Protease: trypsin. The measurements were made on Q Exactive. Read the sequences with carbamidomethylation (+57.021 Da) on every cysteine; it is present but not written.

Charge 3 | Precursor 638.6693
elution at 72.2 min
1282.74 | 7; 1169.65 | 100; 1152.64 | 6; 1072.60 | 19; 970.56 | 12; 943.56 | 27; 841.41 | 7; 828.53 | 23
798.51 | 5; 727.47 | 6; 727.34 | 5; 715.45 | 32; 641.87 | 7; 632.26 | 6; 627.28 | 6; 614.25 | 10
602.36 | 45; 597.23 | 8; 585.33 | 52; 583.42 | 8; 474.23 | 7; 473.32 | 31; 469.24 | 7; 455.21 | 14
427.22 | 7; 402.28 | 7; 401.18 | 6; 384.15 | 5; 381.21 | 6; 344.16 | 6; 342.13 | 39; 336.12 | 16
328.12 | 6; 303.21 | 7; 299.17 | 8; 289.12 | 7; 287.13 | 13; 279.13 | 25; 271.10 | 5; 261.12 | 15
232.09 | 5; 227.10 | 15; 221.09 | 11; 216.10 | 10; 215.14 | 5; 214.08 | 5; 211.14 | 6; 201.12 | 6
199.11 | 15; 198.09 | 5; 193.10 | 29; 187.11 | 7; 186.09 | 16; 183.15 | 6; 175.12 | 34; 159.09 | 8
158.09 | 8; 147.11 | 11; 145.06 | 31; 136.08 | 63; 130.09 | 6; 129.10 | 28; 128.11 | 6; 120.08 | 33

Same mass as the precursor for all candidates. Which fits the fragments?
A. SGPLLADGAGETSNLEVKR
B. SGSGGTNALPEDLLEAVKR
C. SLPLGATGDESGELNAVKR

B.

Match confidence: very high, 99%
Fragment matches:
b2: 145.06
y1-NH3: 158.09
y1: 175.12
internal LP-CO: 183.15
internal NA: 186.09
internal TN-H2O: 198.09
internal PE-CO: 199.11
internal LP: 211.14
b3-H2O: 214.08
internal TN: 216.10
internal PE: 227.10
b3: 232.09
b4-H2O: 271.10
internal TNA: 287.13
internal NAL: 299.17
y2: 303.21
b5-H2O: 328.12
internal PED: 342.13
internal GTNA: 344.16
y3: 402.28
internal LPED: 455.21
y4: 473.32
y10++: 585.33
y5: 602.36
b8-H2O: 614.25
b8: 632.26
y11++: 641.87
y6: 715.45
b9-H2O: 727.34
y7: 828.53
y8: 943.56
y9: 1072.60
y10: 1169.65
y11: 1282.74